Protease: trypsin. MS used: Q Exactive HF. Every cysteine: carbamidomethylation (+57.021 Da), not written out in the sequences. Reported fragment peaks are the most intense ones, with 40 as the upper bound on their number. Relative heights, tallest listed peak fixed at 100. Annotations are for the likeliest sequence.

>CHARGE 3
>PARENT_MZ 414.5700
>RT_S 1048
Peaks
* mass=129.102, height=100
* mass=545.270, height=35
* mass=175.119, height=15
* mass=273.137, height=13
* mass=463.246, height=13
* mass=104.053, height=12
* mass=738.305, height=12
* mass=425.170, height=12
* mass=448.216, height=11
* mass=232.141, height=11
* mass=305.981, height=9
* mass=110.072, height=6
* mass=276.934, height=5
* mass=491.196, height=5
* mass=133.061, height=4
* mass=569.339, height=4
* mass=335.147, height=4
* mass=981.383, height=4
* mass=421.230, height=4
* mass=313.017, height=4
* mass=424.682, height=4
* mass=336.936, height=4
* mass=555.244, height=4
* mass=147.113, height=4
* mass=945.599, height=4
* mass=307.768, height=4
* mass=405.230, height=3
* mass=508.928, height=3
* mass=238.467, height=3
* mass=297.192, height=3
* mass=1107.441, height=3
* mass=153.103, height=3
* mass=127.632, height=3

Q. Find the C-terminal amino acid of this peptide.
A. Arginine, symbol R.

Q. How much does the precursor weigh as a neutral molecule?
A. With 1.00728 as the proton mass, (m/z − 1.00728) × 3 = 1240.688 Da.

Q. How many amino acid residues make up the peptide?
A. Peptide length = 12 residues.

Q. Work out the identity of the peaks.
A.
175.12	y1
232.14	y2
448.22	y4
545.27	y5
273.14	y5(2+)
421.23	y8(2+)
129.10	b2(2+)
569.34	b6
297.19	b3-NH3

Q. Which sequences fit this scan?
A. KKGSPAKPSEGR
Match probability: 99%

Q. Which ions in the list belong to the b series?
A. b2 and b6.

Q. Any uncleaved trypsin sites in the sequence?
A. Cleavage did not occur after K1 and K2; the total is 2.

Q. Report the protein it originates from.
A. Isoform 2 of NADH dehydrogenase [ubiquinone] flavoprotein 3, mitochondrial (NDUFV3, P56181-2), residues 229 to 240.

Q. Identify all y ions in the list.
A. y1, y2, y4, y5 and y8.